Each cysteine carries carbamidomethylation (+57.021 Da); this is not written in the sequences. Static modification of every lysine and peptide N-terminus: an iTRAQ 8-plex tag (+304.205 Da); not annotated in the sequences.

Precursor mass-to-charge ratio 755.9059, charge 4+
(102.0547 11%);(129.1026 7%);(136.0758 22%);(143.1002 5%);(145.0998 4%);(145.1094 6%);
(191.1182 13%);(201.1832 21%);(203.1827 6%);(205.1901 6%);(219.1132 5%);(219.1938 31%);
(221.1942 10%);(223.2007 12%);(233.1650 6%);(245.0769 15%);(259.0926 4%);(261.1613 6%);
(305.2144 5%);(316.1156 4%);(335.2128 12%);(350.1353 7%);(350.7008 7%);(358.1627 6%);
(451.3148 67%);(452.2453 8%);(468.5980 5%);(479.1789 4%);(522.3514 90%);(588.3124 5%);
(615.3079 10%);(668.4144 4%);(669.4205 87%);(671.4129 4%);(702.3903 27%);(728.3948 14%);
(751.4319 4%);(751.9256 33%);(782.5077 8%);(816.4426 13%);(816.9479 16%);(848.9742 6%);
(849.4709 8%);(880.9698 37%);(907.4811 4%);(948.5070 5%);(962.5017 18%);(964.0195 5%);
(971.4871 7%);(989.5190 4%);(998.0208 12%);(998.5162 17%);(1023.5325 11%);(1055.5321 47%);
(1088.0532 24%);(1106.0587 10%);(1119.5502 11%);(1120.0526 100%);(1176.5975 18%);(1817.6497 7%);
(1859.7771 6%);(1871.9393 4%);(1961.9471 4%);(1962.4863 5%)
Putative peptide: M[Oxidation]YIQDKVEEYADEIFAK
ID confidence: very high
PTMs: oxidation on M1; Bond coverage: 15 of 16; Order taken from the database: Q4-D5
Assignments:
451.31 → y1
522.35 → y2
669.42 → y3
335.21 → y3^2
782.51 → y4
452.25 → b1
615.31 → b2
728.39 → b3
971.49 → b5
702.39 → b6^2
751.93 → b7^2
816.44 → b8^2
880.97 → b9^2
962.50 → b10^2
998.02 → b11^2
1055.53 → b12^2
1120.05 → b13^2
1176.60 → b14^2
907.48 → b5-CH4SO
989.52 → b11-NH3^2
191.12 → internal FA-CO
219.11 → internal FA
233.17 → internal IF-CO
245.08 → internal DE
259.09 → internal EE
261.16 → internal IF
316.12 → internal ADE
350.14 → internal YAD
358.16 → internal VEE
479.18 → internal EYAD
102.05 → immonium E
136.08 → immonium Y
305.21 → intact tag
816.95 → b8^2 isotope
998.52 → b11^2 isotope

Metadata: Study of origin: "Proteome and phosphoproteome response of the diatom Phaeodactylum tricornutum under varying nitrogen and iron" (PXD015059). Species: Phaeodactylum tricornutum. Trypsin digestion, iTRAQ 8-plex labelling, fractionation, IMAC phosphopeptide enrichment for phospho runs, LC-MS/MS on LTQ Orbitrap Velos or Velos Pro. Conditions of this sample: material: cells; fraction: fraction 2. The mass spectrometer was LTQ Orbitrap Velos.